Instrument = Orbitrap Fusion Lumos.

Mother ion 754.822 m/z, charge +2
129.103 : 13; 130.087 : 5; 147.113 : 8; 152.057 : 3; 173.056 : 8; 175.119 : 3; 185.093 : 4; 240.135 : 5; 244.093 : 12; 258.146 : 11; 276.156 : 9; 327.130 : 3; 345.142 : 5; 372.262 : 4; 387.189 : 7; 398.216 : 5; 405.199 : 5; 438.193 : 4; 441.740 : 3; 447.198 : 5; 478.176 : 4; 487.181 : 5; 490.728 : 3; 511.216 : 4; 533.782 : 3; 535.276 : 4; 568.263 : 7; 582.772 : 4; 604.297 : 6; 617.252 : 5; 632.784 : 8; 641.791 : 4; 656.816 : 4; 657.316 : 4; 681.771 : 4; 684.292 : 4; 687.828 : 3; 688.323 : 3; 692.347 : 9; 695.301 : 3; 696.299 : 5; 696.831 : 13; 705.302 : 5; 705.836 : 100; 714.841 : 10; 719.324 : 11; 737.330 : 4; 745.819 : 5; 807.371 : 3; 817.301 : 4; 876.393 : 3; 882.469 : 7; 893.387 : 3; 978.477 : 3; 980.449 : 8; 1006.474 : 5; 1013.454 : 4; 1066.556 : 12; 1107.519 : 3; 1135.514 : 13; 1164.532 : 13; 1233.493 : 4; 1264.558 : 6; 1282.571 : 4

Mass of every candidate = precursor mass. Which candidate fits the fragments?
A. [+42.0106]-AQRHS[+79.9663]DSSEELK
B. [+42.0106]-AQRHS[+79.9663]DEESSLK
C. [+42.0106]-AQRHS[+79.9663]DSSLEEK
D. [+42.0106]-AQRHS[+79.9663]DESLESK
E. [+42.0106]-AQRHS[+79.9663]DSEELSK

Selected: C, [+42.0106]-AQRHS[+79.9663]DSSLEEK.

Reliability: 99%
Annotated peaks: 705.836 p-98^2, 129.103 y1-18, 1135.514 b10-98, 258.146 y2-18, 719.324 b6-98, 276.156 y2, 692.347 y6, 147.113 y1, 632.784 b11-98^2, 568.263 b10-98^2, 387.189 y3-18, 1264.558 b11-98, 604.297 b5-98, 1006.474 b9-98, 398.216 b3, 745.819 p-18^2, 617.252 b10^2, 447.198 b8-98^2, 405.199 y3, 130.087 y1-17, 487.181 b8-18^2, 681.771 b11^2, 535.276 b4, 817.301 b6, 1233.493 b10, 1013.454 y9-98, 807.371 y7, 876.393 y8-98, 893.387 b8-98